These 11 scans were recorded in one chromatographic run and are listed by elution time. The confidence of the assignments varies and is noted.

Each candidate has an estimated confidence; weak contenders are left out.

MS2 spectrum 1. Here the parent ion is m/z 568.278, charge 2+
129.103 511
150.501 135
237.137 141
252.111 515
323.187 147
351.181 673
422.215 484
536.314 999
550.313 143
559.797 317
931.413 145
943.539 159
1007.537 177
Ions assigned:
y1-H2O 129.103
Call: KM(ox)NEQAAEAK
Conf.: 0.55

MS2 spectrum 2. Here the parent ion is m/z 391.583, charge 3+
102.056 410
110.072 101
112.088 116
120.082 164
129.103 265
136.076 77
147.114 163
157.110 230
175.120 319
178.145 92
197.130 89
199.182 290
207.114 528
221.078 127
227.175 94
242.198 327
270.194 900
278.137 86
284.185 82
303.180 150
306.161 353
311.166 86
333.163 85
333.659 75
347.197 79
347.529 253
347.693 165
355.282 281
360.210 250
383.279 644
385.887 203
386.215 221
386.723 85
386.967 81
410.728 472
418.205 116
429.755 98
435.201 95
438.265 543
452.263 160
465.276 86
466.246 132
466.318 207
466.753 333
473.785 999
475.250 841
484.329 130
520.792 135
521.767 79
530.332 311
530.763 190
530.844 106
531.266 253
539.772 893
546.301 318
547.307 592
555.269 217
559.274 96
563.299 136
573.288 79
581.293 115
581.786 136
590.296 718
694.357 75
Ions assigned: -
Call: no confident match

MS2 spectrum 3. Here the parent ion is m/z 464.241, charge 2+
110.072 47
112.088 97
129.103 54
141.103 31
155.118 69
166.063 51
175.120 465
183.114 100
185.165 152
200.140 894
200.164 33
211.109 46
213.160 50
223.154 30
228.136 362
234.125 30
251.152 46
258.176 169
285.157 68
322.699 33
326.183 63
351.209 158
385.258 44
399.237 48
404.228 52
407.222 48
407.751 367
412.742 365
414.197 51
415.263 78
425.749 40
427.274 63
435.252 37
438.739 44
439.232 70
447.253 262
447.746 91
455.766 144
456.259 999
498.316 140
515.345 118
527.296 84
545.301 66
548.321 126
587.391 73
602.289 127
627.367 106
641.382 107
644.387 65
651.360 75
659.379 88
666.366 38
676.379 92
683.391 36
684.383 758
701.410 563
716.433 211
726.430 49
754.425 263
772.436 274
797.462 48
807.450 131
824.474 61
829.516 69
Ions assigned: -
Call: not identified
A peptide near this m/z would explain some peaks: NLGEALRR (2+, m/z 464.77): y1 175.120, b2 228.136, b3 285.157, b4 414.197, y5 644.387, y6 701.410, b7 754.425

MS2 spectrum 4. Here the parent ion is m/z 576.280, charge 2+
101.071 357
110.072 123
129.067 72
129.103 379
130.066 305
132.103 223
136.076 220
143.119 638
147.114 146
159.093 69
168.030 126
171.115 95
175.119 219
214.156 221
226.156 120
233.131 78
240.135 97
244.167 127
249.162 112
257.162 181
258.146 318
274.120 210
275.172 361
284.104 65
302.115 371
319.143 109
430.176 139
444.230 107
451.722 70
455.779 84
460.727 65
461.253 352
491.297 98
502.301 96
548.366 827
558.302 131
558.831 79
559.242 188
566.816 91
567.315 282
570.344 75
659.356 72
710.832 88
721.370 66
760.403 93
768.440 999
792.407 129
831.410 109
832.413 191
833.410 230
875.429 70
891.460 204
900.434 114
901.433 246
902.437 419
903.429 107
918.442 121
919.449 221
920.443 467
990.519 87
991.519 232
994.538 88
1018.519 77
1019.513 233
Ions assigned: -
Call: no confident match

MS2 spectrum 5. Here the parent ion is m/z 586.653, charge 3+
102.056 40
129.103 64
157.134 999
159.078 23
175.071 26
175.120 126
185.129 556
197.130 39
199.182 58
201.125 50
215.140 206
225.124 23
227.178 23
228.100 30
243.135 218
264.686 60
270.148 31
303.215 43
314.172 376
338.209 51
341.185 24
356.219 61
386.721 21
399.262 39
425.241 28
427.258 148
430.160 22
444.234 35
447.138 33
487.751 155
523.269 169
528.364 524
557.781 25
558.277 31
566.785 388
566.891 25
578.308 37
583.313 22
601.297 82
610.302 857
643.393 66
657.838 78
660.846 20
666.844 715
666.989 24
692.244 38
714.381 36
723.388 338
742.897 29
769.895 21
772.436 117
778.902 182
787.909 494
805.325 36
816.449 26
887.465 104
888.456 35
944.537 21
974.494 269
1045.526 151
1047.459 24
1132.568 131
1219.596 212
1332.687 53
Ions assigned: -
Call: unknown
A peptide near this m/z would explain some peaks: AIEILSSASDEDPKKR (3+, m/z 586.98): y1 175.120, b2 185.129, y2 303.215, b3 314.172, b4 427.258, y4 528.364, y5 643.393, y6 772.436, y8 974.494, y9 1045.526, y11 1219.596

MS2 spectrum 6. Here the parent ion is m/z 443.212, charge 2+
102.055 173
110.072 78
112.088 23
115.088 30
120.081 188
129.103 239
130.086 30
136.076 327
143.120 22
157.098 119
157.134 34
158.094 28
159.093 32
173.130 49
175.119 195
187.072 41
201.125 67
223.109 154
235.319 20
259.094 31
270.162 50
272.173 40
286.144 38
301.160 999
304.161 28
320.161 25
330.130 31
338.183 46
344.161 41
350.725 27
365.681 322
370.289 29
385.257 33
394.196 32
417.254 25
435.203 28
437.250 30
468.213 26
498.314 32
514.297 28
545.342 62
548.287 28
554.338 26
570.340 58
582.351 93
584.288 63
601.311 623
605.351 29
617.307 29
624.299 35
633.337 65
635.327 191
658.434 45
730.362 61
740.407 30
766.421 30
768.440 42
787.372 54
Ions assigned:
y1 175.119
y2 304.161
y3 435.203
y4 548.287
y5 635.327
y1-NH3 158.094
y5-H2O 617.307
a2 223.109
immonium E 102.055
immonium R-NH3 112.088
immonium Y 136.076
Call: SYSLMER
Conf.: 0.90
PTMs: none; Elemental formula: C37H60N10O13S; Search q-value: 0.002; Organism: Acididesulfobacillus acetoxydans

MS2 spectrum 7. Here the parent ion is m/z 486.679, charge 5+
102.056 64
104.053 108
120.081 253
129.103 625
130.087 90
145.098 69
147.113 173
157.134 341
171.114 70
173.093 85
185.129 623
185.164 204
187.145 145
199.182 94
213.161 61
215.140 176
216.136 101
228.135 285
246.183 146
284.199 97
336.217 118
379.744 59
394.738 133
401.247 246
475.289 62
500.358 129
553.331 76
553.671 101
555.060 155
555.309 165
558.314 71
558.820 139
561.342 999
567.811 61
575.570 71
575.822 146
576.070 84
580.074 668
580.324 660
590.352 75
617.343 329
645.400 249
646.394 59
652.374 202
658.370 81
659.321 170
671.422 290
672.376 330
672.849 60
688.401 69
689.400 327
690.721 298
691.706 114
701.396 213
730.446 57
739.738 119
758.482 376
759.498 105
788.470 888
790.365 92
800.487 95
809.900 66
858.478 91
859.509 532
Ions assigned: -
Call: no confident match
A peptide near this m/z would explain some peaks: LAVQPFGLK (2+, m/z 486.80): y1 147.113, b2 185.129, b3 284.199, y5 561.342, y6 689.400, y7 788.470, y8 859.509

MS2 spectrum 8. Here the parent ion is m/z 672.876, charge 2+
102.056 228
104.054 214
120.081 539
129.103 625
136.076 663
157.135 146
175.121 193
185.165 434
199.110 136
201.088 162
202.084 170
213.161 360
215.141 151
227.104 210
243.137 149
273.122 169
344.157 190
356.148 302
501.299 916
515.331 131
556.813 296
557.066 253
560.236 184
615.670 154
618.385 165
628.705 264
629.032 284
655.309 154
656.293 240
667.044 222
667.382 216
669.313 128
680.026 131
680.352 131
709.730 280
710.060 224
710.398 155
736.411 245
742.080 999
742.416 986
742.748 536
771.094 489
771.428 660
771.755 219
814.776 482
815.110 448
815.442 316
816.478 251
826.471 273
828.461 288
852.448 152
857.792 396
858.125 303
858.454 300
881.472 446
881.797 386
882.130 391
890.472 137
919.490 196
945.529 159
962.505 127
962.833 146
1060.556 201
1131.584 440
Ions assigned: -
Call: not identified

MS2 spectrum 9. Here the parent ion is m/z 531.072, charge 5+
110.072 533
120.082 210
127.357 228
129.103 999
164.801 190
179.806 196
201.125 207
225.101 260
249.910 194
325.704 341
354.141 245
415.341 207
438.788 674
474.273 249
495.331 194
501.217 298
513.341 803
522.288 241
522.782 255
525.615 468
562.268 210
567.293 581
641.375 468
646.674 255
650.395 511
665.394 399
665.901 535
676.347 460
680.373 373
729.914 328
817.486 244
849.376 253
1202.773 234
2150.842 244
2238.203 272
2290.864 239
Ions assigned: -
Call: none found

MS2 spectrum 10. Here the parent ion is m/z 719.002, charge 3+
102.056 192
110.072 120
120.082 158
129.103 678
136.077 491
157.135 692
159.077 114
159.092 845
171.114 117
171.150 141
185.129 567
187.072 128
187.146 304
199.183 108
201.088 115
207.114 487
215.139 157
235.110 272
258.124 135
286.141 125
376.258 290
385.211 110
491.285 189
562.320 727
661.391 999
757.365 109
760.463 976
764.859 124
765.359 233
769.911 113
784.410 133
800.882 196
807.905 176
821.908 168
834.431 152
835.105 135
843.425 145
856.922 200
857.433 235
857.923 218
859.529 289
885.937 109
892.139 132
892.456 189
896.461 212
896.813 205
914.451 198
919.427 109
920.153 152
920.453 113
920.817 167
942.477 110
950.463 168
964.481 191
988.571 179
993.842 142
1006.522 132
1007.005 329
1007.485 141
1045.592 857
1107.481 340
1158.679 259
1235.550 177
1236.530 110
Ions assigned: -
Call: no confident match
A peptide near this m/z would explain some peaks: IAWEEAEHASKFAELLGEVVVADTKK (4+, m/z 718.39): b2 185.129, y3 376.258, y4 491.285, y5 562.320, y6 661.391, y8 859.529, y9 988.571, y10 1045.592, y11 1158.679

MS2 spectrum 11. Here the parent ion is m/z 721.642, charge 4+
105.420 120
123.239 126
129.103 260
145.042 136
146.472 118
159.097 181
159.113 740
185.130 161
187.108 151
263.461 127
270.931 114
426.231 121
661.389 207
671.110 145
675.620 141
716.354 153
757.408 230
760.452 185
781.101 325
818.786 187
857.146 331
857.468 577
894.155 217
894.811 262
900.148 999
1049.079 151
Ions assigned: -
Call: no peptide assigned

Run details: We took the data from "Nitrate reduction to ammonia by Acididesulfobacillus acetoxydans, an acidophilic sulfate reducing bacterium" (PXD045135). Material from Acididesulfobacillus acetoxydans was analysed. The sample: strain: DSM 29876; material: cells; medium: anoxic basal medium with glycerol and yeast extract; time: mid-exponential phase; treatment: sulfate as electron acceptor (20 mM sulfate). The digestion used trypsin. MS/MS on Orbitrap Exploris 480, fragmentation by HCD.